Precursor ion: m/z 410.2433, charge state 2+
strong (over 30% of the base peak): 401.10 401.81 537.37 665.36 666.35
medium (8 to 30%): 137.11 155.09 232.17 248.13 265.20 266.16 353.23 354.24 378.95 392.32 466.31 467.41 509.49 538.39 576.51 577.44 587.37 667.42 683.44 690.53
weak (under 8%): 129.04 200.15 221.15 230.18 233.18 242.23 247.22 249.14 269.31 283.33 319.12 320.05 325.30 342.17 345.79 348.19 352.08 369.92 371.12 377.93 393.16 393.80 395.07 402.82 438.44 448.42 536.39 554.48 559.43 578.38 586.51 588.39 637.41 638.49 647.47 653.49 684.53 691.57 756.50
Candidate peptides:
1. R[Label:13C(6)15N(4)]GELAQK[Label:13C(6)15N(2)] - 99%
Modifications: a heavy SILAC label on R1 and a heavy SILAC label on K7
Elemental formula: C21[13C]12H60N6[15N]6O11
Backbone bonds with an ion: 5 of 6
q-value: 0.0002
From protein: DAHP synthetase-chorismate mutase (NWMN_1630, A0A0H3K927)
Position in protein: 26-32
Taxon: Staphylococcus aureus
Neutral mass: 818.472 Da
Order not fixed by the main ion series: G2-E3
Identified fragments:
155.09: y_1
283.33: y_2
354.24: y_3
653.49: y_6
353.23: b_3
466.31: b_4
537.37: b_5
665.36: b_6
137.11: y_1-H2O
265.20: y_2-H2O
266.16: y_2-NH3
647.47: b_6-H2O
325.30: a_3
637.41: a_6
401.10: precursor-H2O(2+)
538.39: b_5+i
666.35: b_6+i

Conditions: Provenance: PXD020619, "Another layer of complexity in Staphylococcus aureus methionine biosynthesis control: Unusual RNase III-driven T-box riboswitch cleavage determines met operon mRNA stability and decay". Sample origin: Staphylococcus aureus subsp. aureus str. Newman. The protease here was trypsin. Fragmentation mode: CID. Fragment tolerance: 0.5 m/z.